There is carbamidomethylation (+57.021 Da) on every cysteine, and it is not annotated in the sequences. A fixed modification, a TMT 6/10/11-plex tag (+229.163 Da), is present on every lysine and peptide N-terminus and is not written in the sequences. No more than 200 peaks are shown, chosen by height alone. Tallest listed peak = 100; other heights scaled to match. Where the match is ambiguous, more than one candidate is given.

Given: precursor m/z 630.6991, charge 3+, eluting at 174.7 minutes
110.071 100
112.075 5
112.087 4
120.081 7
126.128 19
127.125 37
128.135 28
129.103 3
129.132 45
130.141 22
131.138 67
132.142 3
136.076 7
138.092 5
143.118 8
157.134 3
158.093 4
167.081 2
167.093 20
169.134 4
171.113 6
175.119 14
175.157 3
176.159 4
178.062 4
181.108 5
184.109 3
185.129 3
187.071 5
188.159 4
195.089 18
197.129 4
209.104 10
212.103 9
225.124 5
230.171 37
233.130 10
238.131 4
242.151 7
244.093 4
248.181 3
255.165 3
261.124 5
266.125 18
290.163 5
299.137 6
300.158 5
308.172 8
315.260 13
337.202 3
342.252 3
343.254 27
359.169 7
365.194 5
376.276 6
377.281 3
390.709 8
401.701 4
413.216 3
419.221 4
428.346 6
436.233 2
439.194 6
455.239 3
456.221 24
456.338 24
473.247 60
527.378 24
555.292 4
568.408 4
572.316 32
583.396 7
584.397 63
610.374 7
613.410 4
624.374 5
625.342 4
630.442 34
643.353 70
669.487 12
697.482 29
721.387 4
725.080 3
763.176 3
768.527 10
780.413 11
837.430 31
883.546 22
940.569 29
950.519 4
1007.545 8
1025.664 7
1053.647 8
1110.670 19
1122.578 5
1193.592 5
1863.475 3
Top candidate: LLAGLADGLGHAVPNSR
Certainty: 99%
Mods: only the fixed ones
Mass error: +3.6 ppm
Bond coverage: 14 of 16
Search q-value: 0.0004
Protein: Large ribosomal subunit protein mL50 (Mrpl50, Q8VDT9)
Taxon: Mus musculus
Observed mass: 1889.075 Da
Peak assignments:
| m/z | ion |
|---|---|
| 175.119 | y_1 |
| 473.247 | y_4 |
| 572.316 | y_5 |
| 643.353 | y_6 |
| 780.413 | y_7 |
| 390.709 | y_7++ |
| 837.430 | y_8 |
| 419.221 | y_8++ |
| 950.519 | y_9 |
| 1007.545 | y_10 |
| 1122.578 | y_11 |
| 1193.592 | y_12 |
| 343.254 | b_1 |
| 456.338 | b_2 |
| 527.378 | b_3 |
| 584.397 | b_4 |
| 697.482 | b_5 |
| 768.527 | b_6 |
| 883.546 | b_7 |
| 940.569 | b_8 |
| 1053.647 | b_9 |
| 1110.670 | b_10 |
| 624.374 | b_11++ |
| 158.093 | y_1-NH3 |
| 359.169 | y_3-NH3 |
| 455.239 | y_4-H2O |
| 456.221 | y_4-NH3 |
| 555.292 | y_5-NH3 |
| 625.342 | y_6-H2O |
| 315.260 | a_1 |
| 428.346 | a_2 |
| 669.487 | a_5 |
| 1025.664 | a_9 |
| 143.118 | GL-CO internal |
| 157.134 | LA-CO internal |
| 167.093 | GH-CO internal |
| 169.134 | VP-CO internal |
| 171.113 | GL internal |
| 181.108 | HA-CO internal |
| 184.109 | PN-CO internal |
| 185.129 | LA internal |
| 187.071 | AD internal |
| 195.089 | GH internal |
| 197.129 | VP internal |
| 209.104 | HA internal |
| 212.103 | PN internal |
| 242.151 | LAG internal |
| 244.093 | ADG internal |
| 266.125 | GHA internal |
| 299.137 | PNS internal |
| 300.158 | LAD internal |
| 308.172 | LGH internal |
| 365.194 | GLGH internal |
| 110.071 | H immonium |
| 112.087 | R-NH3 immonium |
| 230.171 | whole tag |
| 126.128 | reporter |
| 127.125 | reporter |
| 128.135 | reporter |
| 129.132 | reporter |
| 130.141 | reporter |
| 131.138 | reporter |
| 132.142 | reporter iso1 |

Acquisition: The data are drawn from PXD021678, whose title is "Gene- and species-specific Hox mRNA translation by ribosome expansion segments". The analysed material came from Mus musculus. Sample details: strain: C3H/10T1/2; material: cell lysate; extract: 4xS1m aptamer RNA pulldown, RNase A eluate. Peptides were produced with trypsin as the protease. Spectra were recorded on LTQ Orbitrap Elite using HCD fragmentation.